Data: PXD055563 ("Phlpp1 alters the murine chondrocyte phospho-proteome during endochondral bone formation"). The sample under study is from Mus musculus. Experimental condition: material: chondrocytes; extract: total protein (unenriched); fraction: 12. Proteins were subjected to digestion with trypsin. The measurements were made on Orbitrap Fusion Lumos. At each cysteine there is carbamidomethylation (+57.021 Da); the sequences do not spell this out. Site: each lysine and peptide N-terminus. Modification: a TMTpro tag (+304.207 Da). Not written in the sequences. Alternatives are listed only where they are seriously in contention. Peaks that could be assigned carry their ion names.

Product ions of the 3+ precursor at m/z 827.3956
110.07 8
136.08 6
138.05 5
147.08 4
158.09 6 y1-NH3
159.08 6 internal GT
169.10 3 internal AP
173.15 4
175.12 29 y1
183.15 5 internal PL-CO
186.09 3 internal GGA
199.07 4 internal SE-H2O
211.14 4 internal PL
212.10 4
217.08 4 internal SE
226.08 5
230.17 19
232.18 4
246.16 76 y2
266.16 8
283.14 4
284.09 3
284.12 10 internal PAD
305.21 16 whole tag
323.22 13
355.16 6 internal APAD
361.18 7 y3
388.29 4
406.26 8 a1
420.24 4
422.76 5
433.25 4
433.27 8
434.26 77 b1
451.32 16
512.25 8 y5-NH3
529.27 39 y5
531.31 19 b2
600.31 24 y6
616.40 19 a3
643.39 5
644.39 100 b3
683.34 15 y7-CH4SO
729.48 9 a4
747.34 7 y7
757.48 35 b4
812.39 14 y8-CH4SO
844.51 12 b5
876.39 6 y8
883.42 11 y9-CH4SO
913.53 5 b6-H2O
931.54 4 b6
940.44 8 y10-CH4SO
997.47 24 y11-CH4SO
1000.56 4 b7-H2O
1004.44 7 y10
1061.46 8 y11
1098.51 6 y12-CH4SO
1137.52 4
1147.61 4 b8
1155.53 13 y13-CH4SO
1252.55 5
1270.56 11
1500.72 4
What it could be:
* EPLLSSSENGTGGAEM[Oxidation]APADAR [highly likely, 90%]
Calculated monoisotopic mass: 2479.1821 Da
Bonds covered: 16 of 21
Protein match: Rho guanine nucleotide exchange factor 1 (Arhgef1, Q61210)
Protein positions: 781-802
Neutral mass: 2479.165 Da
Residues whose order the peaks leave open: S7-E8, N9-T11, G13-A14, P18-A19